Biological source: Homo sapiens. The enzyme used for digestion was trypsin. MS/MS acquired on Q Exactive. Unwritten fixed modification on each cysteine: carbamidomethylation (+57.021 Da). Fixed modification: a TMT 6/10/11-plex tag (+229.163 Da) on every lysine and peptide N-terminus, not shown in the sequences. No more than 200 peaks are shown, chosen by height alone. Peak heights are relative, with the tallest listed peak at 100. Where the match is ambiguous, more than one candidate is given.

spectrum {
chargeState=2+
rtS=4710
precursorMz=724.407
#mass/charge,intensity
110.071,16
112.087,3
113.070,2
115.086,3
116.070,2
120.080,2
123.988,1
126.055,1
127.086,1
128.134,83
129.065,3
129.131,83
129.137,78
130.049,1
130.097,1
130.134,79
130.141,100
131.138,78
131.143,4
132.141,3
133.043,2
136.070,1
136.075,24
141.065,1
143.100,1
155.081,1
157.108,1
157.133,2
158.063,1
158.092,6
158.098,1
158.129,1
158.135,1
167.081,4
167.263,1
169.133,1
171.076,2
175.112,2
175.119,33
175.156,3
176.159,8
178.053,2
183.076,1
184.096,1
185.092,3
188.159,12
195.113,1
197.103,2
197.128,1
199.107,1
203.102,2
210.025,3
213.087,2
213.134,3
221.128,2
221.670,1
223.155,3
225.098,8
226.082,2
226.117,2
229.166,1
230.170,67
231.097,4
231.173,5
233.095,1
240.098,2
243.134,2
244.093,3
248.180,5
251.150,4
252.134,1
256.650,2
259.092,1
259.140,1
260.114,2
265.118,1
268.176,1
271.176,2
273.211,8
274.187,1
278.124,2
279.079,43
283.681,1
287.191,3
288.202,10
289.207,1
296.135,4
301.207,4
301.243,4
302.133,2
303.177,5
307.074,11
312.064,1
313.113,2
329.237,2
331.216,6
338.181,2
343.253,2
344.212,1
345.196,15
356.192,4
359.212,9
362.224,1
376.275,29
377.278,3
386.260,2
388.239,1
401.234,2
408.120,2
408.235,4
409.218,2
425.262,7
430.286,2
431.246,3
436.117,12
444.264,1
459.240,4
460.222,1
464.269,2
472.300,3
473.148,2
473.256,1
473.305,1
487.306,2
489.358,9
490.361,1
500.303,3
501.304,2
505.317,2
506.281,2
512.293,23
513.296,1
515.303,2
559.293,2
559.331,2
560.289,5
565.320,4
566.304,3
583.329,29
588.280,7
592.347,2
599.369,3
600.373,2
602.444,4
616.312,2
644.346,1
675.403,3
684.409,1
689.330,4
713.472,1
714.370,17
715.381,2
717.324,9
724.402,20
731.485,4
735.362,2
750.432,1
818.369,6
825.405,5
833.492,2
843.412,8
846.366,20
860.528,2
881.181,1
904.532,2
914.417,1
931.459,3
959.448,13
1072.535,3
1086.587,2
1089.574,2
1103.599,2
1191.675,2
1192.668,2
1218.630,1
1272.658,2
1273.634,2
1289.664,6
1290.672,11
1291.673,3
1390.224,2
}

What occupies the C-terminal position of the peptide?
Lysine, i.e. K.

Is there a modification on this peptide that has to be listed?
The answer is no.

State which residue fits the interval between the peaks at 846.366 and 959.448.
The gap is 113.082, which matches leucine or isoleucine (L/I), residue mass 113.084.

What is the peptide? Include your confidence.
DNEEELLK
Estimated probability: 99%
Alternative assignments: -

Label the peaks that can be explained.
| m/z | ion |
|---|---|
| 128.134 | tag reporter |
| 129.131 | tag reporter |
| 129.137 | tag reporter |
| 130.134 | tag reporter |
| 130.141 | tag reporter |
| 131.138 | tag reporter |
| 131.143 | tag reporter |
| 132.141 | tag reporter 13C |
| 230.170 | whole tag |
| 231.173 | whole tag 13C |
| 345.196 | b1 |
| 376.275 | y1 |
| 377.278 | y1 13C |
| 431.246 | a2 |
| 459.240 | b2 |
| 489.358 | y2 |
| 490.361 | y2 13C |
| 560.289 | a3 |
| 588.280 | b3 |
| 602.444 | y3 |
| 689.330 | a4 |
| 713.472 | y4-H2O |
| 717.324 | b4 |
| 724.402 | precursor^2+ |
| 731.485 | y4 |
| 818.369 | a5 |
| 846.366 | b5 |
| 860.528 | y5 |
| 931.459 | a6 |
| 959.448 | b6 |
| 1072.535 | b7 |
| 1086.587 | y7-NH3 |

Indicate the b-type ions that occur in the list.
b1, b2, b3, b4, b5, b6 and b7.